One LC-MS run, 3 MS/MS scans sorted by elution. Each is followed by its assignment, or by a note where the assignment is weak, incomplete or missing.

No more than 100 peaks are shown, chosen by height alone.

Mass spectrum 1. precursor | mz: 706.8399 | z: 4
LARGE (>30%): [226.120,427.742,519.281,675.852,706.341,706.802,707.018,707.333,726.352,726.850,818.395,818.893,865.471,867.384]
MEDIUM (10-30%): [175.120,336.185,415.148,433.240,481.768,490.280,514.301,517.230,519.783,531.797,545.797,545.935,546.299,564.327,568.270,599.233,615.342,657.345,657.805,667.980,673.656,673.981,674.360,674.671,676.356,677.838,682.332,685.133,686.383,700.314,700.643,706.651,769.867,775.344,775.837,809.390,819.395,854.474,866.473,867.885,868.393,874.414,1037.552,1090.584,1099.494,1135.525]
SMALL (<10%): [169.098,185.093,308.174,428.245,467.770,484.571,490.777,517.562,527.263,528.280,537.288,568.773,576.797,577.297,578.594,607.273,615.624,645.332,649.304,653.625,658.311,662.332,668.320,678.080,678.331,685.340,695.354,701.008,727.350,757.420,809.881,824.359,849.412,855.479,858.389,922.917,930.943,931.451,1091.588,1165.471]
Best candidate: GLHKQPGFPQPSPSDDPSLS(+79.97)PRQDR picked at isotope +1 [fair]; or GLHKQPGFPQPSPSDDPS(+79.97)LSPRQDR picked at isotope +1 [speculative]
Same sequence; the site is what is uncertain.
Fragment ions under the best match:
y1: 175.120
y5++: 336.185
y9: 1135.525
y9++: 568.270
y13++: 775.344
y13+++: 517.230
y15++: 867.384
y15+++: 578.594
y17+++: 653.625
b3: 308.174
b5: 564.327
b8: 865.471
b8++: 433.240
b9++: 481.768
b10: 1090.584
b10++: 545.797
y9-H3PO4: 1037.552
y9-H3PO4++: 519.281
y10-H3PO4++: 576.797
y13-H3PO4++: 726.352
y14-H3PO4++: 769.867
y15-H3PO4++: 818.395
y15-H2O++: 858.389
y17-H3PO4++: 930.943
b10-NH3++: 537.288
int(PS): 185.093
int(QP): 226.120
int(PSDD): 415.148
int(PGFPQ): 527.263
int(PSPSDD): 599.233
y13+++ M+1: 517.562
y9-H3PO4++ M+1: 519.783
b10++ M+1: 546.299
y9++ M+1: 568.773
y10-H3PO4++ M+1: 577.297
y13-H3PO4++ M+1: 726.850
y13-H3PO4++ M+2: 727.350
y15-H3PO4++ M+1: 818.893
y15-H3PO4++ M+2: 819.395
b8 M+1: 866.473
y15++ M+1: 867.885
y15++ M+2: 868.393
y17-H3PO4++ M+1: 931.451
b10 M+1: 1091.588

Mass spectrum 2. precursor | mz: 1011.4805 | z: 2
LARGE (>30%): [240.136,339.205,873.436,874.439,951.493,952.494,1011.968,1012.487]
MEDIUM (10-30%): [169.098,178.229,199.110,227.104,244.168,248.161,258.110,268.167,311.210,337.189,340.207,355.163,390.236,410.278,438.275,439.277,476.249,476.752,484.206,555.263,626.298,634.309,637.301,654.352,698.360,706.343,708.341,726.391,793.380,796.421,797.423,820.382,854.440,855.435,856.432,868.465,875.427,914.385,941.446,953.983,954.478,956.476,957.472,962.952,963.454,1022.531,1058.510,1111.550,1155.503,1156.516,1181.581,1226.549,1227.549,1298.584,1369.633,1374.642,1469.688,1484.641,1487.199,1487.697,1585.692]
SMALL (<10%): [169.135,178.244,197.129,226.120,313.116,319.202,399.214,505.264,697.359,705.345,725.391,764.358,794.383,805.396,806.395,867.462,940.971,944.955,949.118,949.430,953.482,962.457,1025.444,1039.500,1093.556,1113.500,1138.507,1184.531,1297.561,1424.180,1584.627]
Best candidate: VPAAVTDAAATT(+79.97)PAAEDAATK [good]
Chemical formula: C82H137N22O35P
Precursor mass error: +5.4 ppm
Matched intensity: 35%
Fragment ions:
y2: 248.161
y3: 319.202
y4: 390.236
y5: 505.264
y6: 634.309
y7: 705.345
y9: 873.436
y11: 1155.503
y12: 1226.549
y13: 1297.561
b2: 197.129
b3: 268.167
b4: 339.205
b5: 438.275
b7: 654.352
b8: 725.391
b9: 796.421
b10: 867.462
y9-H2O: 855.435
y10-H3PO4: 956.476
a2: 169.135
a4: 311.210
a5: 410.278
int(PAA): 240.136
int(DAA): 258.110
int(PAAED): 484.206
b4 M+1: 340.207
b5 M+1: 439.277
y9-H2O M+1: 856.432
y9 M+1: 874.439

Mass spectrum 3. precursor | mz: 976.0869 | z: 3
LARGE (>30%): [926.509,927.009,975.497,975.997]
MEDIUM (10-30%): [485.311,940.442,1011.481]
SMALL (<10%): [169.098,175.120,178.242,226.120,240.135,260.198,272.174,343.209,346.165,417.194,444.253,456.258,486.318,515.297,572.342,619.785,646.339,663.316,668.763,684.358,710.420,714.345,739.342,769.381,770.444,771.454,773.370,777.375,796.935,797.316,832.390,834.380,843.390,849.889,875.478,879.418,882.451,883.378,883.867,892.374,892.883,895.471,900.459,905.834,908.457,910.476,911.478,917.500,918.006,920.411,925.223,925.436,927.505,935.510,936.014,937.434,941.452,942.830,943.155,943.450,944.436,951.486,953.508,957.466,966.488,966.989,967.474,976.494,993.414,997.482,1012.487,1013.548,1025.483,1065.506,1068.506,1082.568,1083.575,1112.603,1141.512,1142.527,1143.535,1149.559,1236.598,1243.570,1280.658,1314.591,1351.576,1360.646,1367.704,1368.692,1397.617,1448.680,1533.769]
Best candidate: AHHPLSGS(+79.97)PEENSSTATMAYMMATPAR picked at isotope +1 [fair]; or AHHPLS(+79.97)GSPEENSSTATMAYMMATPAR picked at isotope +1 [speculative]
Same sequence; the site is what is uncertain.
Fragment ions under the best match:
y1: 175.120
y3: 343.209
y4: 444.253
y5: 515.297
y6: 646.339
y7: 777.375
y8: 940.442
y9: 1011.481
y10: 1142.527
y11: 1243.570
y12: 1314.591
b3: 346.165
b12++: 668.763
b17++: 892.374
b19++: 993.414
b8-H3PO4: 769.381
b12-H3PO4++: 619.785
b15-H2O++: 797.316
b17-H3PO4++: 843.390
b17-H2O++: 883.378
b17-NH3++: 883.867
b19-H3PO4++: 944.436
b17++ M+1: 892.883
y8 M+1: 941.452
y9 M+1: 1012.487
y10 M+1: 1143.535

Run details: The sample originates from Mus musculus. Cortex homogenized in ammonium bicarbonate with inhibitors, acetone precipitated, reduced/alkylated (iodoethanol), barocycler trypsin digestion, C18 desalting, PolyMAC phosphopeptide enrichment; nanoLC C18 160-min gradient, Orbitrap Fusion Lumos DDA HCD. The protease used was trypsin. MS instrument: Orbitrap Fusion Lumos | fragmentation: HCD.